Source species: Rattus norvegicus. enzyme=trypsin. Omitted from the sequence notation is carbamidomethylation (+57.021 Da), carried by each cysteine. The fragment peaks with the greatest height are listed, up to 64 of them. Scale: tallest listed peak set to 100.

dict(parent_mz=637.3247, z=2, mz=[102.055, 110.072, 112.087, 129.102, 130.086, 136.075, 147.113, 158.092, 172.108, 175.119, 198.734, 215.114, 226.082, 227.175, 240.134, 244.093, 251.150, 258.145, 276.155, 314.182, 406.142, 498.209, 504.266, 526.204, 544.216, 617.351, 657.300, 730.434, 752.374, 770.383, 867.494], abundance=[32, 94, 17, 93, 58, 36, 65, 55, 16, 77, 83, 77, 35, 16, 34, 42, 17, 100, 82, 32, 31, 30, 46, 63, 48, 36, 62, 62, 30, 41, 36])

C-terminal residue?
Lysine (K).

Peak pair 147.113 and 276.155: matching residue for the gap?
A gap of 129.042 fits glutamate (E), residue mass 129.043.

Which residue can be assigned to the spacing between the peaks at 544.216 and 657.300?
The two peaks differ by 113.084; this matches leucine or isoleucine (L/I), residue mass 113.084.

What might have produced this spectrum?
ENYHLILDEK (0.99)

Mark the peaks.
a1 102.055 | Imm-H 110.072 | y1-H2O 129.102 | y1-NH3 130.086 | Imm-Y 136.075 | y1 147.113 | b2-H2O 226.082 | internal LI 227.175 | b2 244.093 | internal HL 251.150 | y2-H2O 258.145 | y2 276.155 | y4 504.266 | b4-H2O 526.204 | b4 544.216 | y5 617.351 | b5 657.300 | y6 730.434 | b6-H2O 752.374 | b6 770.383 | y7 867.494

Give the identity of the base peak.
Peak at m/z 258.145, assigned y2-H2O: the last 2 residues (EK), charge 1+ after loss of water.

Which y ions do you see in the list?
y1, y2, y4, y5, y6 and y7.

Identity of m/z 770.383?
At m/z 770.383 the ion is b6, which denotes the first 6 residues (ENYHLI), charge 1+.